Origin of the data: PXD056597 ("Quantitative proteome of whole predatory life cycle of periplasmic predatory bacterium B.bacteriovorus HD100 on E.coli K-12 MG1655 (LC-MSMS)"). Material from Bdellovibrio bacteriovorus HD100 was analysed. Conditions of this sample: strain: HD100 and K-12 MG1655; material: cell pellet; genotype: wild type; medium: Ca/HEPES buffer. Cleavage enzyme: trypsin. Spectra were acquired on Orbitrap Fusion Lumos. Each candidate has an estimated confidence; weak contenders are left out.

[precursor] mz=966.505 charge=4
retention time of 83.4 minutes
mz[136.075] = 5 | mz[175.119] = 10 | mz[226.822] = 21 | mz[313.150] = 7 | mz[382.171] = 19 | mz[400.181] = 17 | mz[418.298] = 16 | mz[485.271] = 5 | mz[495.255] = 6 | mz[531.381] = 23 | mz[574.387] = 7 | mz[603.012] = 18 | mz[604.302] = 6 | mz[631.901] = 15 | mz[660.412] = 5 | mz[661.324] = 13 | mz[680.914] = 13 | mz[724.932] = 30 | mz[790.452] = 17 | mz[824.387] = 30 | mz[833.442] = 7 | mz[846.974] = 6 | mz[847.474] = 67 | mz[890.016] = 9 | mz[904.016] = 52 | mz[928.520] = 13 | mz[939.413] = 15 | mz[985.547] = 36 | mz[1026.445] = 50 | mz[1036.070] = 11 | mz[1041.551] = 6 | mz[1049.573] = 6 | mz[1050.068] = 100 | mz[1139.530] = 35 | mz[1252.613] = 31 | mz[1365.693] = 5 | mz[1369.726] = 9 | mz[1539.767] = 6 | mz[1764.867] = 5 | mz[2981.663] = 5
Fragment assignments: y1 +R (175.119), y5 (604.302), y6 +G (661.324), y7 +Y (824.387), y8 +D (939.413), y9 +S (1026.445), y10 +I (1139.530), y11 +I (1252.613), y12 +I (1365.693), y16 (1764.867), b1 +(+304.21)-I (418.298), b2 +L (531.381), b5^2+ +PSK(+304.21) (574.387), b6^2+ +D (631.901), b7^2+ +G (660.412), b8^2+ +E (724.932), b9^2+ +M (790.452), b10^2+ +N (847.474), b11^2+ +I (904.016), b12^2+ +Y (985.547), b13^2+ +E (1050.068), b13-NH3^2+ (1041.551), int PTN (313.150), int PTNS (400.181), imm(Y) (136.075)
Interpretation: (+304.21)-ILPSK(+304.21)DGEMNIYEPTNSIIISDYGSNIDR
Match confidence: very high
Chemical formula: C157[13C]14H274N38[15N]4O56S | Intensity explained: 80% | Bond coverage: 20 of 28 | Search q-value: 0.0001 | From protein: General secretion pathway protein D (gspD, Q6MMM9) | Residues: 220-248 | Protein's organism: Bdellovibrio bacteriovorus | Observed mass: 3861.991 Da | Order not shown by the fragments: P3-K5, P14-S17, S25-D28